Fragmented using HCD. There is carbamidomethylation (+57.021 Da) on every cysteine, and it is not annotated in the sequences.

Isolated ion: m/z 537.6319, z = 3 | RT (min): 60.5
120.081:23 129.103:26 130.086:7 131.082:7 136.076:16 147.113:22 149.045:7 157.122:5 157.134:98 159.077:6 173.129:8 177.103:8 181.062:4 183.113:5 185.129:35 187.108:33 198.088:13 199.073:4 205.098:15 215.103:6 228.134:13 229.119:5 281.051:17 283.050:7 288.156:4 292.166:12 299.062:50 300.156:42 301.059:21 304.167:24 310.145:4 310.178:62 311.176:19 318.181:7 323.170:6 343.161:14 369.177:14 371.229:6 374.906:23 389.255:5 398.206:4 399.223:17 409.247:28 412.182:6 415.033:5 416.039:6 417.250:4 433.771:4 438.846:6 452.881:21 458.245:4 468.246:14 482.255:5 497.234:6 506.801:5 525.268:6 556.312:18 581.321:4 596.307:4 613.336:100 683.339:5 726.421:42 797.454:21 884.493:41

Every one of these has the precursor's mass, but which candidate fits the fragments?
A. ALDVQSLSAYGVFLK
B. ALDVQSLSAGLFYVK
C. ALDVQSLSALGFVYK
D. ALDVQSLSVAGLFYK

Answer: C, ALDVQSLSALGFVYK. b and y ions matched in the spectrum: 7 for A, 9 for B, 11 for C and 7 for D.

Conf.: 0.99
Assigned peaks:
  147.113 y1
  310.178 y2
  409.247 y3
  556.312 y4
  613.336 y5
  726.421 y6
  797.454 y7
  884.493 y8
  185.129 b2
  300.156 b3
  399.223 b4
  129.103 y1-H2O
  130.086 y1-NH3
  292.166 y2-H2O
  596.307 b6-H2O
  157.134 a2
  371.229 a4
  131.082 internal SA-CO
  159.077 internal SA
  177.103 internal GF-CO
  187.108 internal DV-CO
  205.098 internal GF
  215.103 internal DV
  228.134 internal VQ
  229.119 internal LD
  288.156 internal SLS
  304.167 internal GFV
  318.181 internal LGF
  343.161 internal DVQ
  417.250 internal LGFV
  120.081 Imm-F
  136.076 Imm-Y